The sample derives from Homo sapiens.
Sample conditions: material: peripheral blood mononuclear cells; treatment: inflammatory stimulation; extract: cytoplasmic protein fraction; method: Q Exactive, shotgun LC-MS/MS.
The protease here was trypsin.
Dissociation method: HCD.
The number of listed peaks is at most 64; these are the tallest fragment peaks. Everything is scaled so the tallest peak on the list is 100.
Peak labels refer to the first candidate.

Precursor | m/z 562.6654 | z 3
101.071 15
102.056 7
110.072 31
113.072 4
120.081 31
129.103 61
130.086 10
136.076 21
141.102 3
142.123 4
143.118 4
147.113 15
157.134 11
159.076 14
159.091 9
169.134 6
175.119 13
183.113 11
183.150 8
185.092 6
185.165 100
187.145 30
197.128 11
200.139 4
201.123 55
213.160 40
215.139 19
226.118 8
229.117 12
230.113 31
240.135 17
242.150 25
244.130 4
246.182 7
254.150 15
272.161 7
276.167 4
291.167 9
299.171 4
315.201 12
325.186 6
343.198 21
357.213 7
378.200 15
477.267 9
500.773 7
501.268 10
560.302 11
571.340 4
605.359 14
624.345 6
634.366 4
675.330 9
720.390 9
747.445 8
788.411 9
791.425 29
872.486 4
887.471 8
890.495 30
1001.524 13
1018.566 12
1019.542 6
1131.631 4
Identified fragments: 101.071 [imm Q] | 129.103 [y1-H2O] | 130.086 [y1-NH3] | 147.113 [y1] | 185.165 [a2] | 213.160 [b2] | 230.113 [internal TGA] | 242.150 [internal GAI] | 254.150 [internal LTG-H2O] | 272.161 [internal LTG] | 291.167 [y3] | 299.171 [internal QVA] | 315.201 [internal KVS] | 343.198 [internal DKV] | 378.200 [y4] | 477.267 [y5] | 500.773 [y10-H2O²⁺] | 501.268 [y10-NH3²⁺] | 605.359 [y6] | 720.390 [y7] | 791.425 [y8] | 872.486 [y9-H2O] | 890.495 [y9] | 1001.524 [y10-NH3] | 1131.631 [y11]
Candidate: LVLTGAIQVADKVSSGK - 0.99
PTMs: none; Chemical formula: C74H132N20O24; Theoretical neutral mass: 1684.9723 Da; Cleavages seen: 10 of 16; From protein: Myotubularin (MTM1, Q13496); Position in protein: 352-368; Observed mass: 1684.974 Da